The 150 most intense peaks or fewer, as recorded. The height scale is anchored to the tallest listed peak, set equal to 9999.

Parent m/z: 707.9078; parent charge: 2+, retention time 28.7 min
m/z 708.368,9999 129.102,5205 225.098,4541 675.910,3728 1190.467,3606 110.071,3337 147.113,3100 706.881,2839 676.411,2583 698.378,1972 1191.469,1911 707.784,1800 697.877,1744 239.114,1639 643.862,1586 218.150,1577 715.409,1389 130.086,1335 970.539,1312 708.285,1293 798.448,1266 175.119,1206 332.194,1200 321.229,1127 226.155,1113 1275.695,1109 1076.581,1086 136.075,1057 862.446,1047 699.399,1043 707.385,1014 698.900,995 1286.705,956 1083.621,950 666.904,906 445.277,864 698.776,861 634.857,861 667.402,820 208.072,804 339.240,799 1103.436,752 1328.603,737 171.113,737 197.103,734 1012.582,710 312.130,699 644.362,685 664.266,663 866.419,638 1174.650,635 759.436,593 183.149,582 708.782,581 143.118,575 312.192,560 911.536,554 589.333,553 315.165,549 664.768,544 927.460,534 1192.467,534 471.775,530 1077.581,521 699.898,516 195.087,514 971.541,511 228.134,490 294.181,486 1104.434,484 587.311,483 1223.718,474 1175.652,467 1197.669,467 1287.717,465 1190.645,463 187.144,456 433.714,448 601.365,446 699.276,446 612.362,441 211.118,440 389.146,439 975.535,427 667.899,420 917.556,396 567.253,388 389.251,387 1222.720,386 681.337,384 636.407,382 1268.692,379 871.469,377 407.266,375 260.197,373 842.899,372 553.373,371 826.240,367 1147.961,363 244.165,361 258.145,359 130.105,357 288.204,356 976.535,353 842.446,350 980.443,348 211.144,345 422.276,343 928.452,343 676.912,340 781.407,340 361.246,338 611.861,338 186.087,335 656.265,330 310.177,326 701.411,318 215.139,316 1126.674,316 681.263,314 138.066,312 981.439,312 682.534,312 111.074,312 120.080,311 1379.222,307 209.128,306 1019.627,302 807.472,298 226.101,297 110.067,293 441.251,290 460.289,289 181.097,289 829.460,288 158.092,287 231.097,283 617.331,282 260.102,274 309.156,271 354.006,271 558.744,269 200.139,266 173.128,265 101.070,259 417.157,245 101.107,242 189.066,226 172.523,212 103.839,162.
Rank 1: KPLTIM[+15.9949]GGGVLNAK
Confidence: 99%
PTMs: oxidation on M6
Formula: C62H111N17O18S
Calculated monoisotopic mass: 1413.8014 Da
Error: -0.2 ppm
Bonds covered: 12 of 13
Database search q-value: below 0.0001
Order not shown by the fragments: none
Ions assigned: a1 = 101.107, y1-H2O = 129.102, y1-NH3 = 130.086, y1-H2O isotope = 130.105, y1 = 147.113, y2-H2O = 200.139, b2-NH3 = 209.128, y2 = 218.150, b2 = 226.155, int. PLT-H2O = 294.181, int. PLT = 312.192, y3-NH3 = 315.165, b3-H2O = 321.229, y3 = 332.194, b3 = 339.240, b4-H2O = 422.276, y4 = 445.277, b5 = 553.373, y6 = 601.365, y13-CH4SO++ = 611.861, y13-CH4SO++ isotope = 612.362, b13++ = 634.857, b6-CH4SO = 636.407, y13++ = 643.862, y13++ isotope = 644.362, p-CH4SO++ = 675.910, p-CH4SO++ isotope = 676.411, p-CH4SO++ 2nd isotope = 676.912, y8-NH3 = 698.378, p-H2O++ = 698.900, p-NH3++ = 699.399, p-NH3++ isotope = 699.898, y8 = 715.409, y9-CH4SO = 798.448, b9-CH4SO = 807.472, y9 = 862.446, b9 = 871.469, y10-CH4SO = 911.536, b10 = 970.539, b10 isotope = 971.541, y10 = 975.535, y10 isotope = 976.535, y11-CH4SO = 1012.582, b11-CH4SO = 1019.627, y11 = 1076.581, y11 isotope = 1077.581, b11 = 1083.621, b12 = 1197.669, y13-CH4SO = 1222.720, y13-CH4SO isotope = 1223.718, b13 = 1268.692, y13 = 1286.705, y13 isotope = 1287.717

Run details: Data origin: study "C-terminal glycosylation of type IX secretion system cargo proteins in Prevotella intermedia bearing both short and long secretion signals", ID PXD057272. The origin of the sample is Prevotella intermedia ATCC 25611 = DSM 20706. Recorded for this sample: strain: ATCC 25611; medium: brain-heart infusion and tryptic soy broth with hemin, vitamin K and cysteine; time: 24 h growth. Digestion protease: trypsin. Note that the instrument was Orbitrap Fusion Lumos.